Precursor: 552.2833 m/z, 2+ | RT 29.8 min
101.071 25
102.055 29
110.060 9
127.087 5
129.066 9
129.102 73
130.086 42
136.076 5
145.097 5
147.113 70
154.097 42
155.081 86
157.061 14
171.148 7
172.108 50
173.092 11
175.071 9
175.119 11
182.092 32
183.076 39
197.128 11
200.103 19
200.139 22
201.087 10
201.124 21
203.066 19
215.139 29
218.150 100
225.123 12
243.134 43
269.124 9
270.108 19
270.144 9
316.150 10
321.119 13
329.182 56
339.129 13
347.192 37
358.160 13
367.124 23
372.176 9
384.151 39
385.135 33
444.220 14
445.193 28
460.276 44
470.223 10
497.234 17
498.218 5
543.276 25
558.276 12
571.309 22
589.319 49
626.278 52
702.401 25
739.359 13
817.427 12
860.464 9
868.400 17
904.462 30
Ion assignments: 147.11 = y1 | 218.15 = y2 | 347.19 = y3 | 460.28 = y4 | 589.32 = y5 | 702.40 = y6 | 817.43 = y7 | 904.46 = y8 | 200.10 = b2 | 129.10 = y1-H2O | 130.09 = y1-NH3 | 200.14 = y2-H2O | 201.12 = y2-NH3 | 329.18 = y3-H2O | 571.31 = y5-H2O | 444.22 = y8-NH3²⁺ | 182.09 = b2-H2O | 183.08 = b2-NH3 | 269.12 = b3-H2O | 270.11 = b3-NH3 | 384.15 = b4-H2O | 385.14 = b4-NH3 | 497.23 = b5-H2O | 498.22 = b5-NH3 | 626.28 = b6-H2O | 739.36 = b7-H2O | 868.40 = b8-H2O | 101.07 = a1 | 172.11 = a2 | 543.28 = precursor-H2O²⁺ | 173.09 = internal EA-CO | 175.07 = internal SD-CO | 201.09 = internal EA | 203.07 = internal SD | 215.14 = internal IE-CO | 225.12 = internal IE-H2O | 243.13 = internal IE | 316.15 = internal SDI | 358.16 = internal DIE | 372.18 = internal EIE | 445.19 = internal SDIE | 102.06 = immonium E
Shortlist:
- QASDIEIEAK 99%
Mods: none; Chemical formula: C46H78N12O19; Calculated monoisotopic mass: 1102.5506 Da; Precursor mass error: +1.3 ppm; Cleavages seen: 8 of 9; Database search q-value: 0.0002; Taxon: Synechococcus elongatus; Measured neutral mass: 1102.552 Da; Order not shown by the fragments: Q1-A2

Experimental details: Sample from Synechococcus elongatus PCC 7942 = FACHB-805. Sample conditions: strain: PCC 7942; material: isolated thylakoid membranes; genotype: wild type; medium: BG11; treatment: growth light (40 µmol photons m-2 s-1); time: 14 days. Cleaved with trypsin. Analysis was carried out on Q Exactive.